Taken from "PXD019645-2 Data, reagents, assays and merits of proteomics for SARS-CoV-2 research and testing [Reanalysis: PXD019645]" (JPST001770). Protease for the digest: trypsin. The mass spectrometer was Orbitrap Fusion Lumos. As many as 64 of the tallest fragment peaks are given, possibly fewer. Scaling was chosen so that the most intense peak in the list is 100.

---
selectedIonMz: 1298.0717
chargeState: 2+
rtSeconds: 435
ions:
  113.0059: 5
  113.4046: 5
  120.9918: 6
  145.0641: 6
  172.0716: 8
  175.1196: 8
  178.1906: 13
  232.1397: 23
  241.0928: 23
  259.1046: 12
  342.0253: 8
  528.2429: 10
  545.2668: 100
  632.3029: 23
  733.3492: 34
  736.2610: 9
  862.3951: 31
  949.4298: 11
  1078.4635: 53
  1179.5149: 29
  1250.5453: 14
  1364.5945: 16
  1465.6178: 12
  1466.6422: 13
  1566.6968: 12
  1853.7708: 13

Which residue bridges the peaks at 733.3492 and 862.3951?
The observed gap, 129.0459, agrees with the residue mass of glutamate (E), 129.0426.

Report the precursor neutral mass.
2594.129 Da, i.e. (m/z − 1.00728) × 2.

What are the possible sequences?
GNSVSANLGDNTTNATSEETSPSEGR, 99%

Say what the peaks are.
* 172.0716 = b2
* 175.1196 = y1
* 232.1397 = y2
* 241.0928 = b3-H2O
* 259.1046 = b3
* 528.2429 = y5-NH3
* 545.2668 = y5
* 632.3029 = y6
* 733.3492 = y7
* 862.3951 = y8
* 1078.4635 = y10
* 1179.5149 = y11
* 1250.5453 = y12
* 1364.5945 = y13
* 1465.6178 = y14
* 1566.6968 = y15